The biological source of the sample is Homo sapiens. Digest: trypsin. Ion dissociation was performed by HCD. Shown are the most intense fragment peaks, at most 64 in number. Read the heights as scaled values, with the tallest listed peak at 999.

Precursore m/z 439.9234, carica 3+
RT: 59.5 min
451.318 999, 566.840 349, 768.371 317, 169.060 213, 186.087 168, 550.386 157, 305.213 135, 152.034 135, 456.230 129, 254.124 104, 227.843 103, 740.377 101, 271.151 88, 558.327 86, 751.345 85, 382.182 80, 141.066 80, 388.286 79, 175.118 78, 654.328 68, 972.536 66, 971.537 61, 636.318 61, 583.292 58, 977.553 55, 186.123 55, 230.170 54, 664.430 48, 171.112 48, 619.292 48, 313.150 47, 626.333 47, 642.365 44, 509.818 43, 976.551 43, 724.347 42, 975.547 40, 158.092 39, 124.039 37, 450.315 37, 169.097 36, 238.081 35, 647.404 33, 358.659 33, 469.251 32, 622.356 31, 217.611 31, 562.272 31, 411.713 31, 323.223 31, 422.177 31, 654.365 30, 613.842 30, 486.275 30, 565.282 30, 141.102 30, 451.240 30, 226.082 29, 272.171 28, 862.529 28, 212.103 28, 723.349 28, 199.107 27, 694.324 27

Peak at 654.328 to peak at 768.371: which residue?
Observed 114.043, residue mass 114.043, matched to asparagine (N).

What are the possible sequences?
1) GQNRPTNVK[TMTpro] (confidence 99%)

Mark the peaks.
y1 +K[TMTpro]	451.318
y2 +V	550.386
y3 +N	664.430
y5 +PT	862.529
y6++ +R	509.818
y7++ +N	566.840
b2 +GQ	186.087
b4 +NR	456.230
b6 +PT	654.328
b7 +N	768.371
y3-NH3	647.404
y7-NH3++	558.327
y8-NH3++	622.356
b2-NH3	169.060
b6-H2O	636.318
b7-NH3	751.345
a2	158.092
a6	626.333
a7	740.377
int PT-CO	171.112
int PT	199.107
int NR	271.151
int PTN	313.150
int NRPT	469.251
cleaved tag	305.213

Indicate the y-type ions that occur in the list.
y1, y2, y3, y5, y6 and y7.

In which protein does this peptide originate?
Protein LSM14 homolog B (LSM14B, Q9BX40), residues 235 to 243.